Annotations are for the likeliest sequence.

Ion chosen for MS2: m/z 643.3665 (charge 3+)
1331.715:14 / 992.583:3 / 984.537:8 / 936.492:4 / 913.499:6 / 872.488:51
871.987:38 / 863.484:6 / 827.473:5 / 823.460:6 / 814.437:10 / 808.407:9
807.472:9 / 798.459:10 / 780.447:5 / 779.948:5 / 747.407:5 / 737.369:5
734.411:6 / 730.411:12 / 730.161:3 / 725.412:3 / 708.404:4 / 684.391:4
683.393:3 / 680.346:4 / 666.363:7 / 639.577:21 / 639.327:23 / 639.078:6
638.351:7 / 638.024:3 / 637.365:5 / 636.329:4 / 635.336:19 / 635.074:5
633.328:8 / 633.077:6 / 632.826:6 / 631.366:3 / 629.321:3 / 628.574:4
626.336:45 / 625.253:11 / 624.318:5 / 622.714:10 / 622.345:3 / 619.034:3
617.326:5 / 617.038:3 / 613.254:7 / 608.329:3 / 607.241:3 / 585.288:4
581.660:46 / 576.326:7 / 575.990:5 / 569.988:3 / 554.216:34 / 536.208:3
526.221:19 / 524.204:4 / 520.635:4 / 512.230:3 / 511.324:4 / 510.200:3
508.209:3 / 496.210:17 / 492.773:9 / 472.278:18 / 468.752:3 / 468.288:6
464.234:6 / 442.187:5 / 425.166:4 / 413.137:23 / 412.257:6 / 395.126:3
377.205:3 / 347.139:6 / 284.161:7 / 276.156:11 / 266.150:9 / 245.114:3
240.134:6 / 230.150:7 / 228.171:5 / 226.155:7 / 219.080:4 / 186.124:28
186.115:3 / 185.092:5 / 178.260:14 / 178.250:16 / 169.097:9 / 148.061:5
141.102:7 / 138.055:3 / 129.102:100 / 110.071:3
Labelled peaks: {"148.061": "y1+", "276.156": "y2+", "377.205": "y3+", "464.234": "y4+", "737.369": "y7+", "808.407": "y8+", "936.492": "y9+", "468.752": "y9++", "1331.715": "y13+", "666.363": "y13++", "730.411": "y14++", "779.948": "y15++", "823.460": "y16++", "871.987": "y17++", "581.660": "y17+++", "186.124": "b2+", "992.583": "b10+", "683.393": "b14++", "169.097": "b2-NH3+", "266.150": "b3-NH3+", "631.366": "b13-NH3++", "637.365": "parent-H2O+++", "284.161": "int PSV", "412.257": "int KPSV", "780.447": "y15++ M+1", "872.488": "y17++ M+1"}
Sequences that fit: {"GKPSVKPAQVKASSVSTKE": "secure, 99%"}
PTMs: none; Chemical formula: C83H146N24O28; Monoisotopic mass: 1927.0738 Da; Share of listed intensity explained: 31%; Bonds covered: 13 of 18; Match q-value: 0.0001; Taxon: Homo sapiens; Observed mass: 1927.078 Da

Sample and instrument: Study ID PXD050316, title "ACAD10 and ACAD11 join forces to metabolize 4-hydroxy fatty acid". The sample under study is from Homo sapiens. Conditions of this sample: material: cell lysate affinity pull-down; extract: anti-HA pull-down. Proteins were subjected to digestion with Glu-C. Instrument: Orbitrap Fusion Lumos; fragmentation: HCD.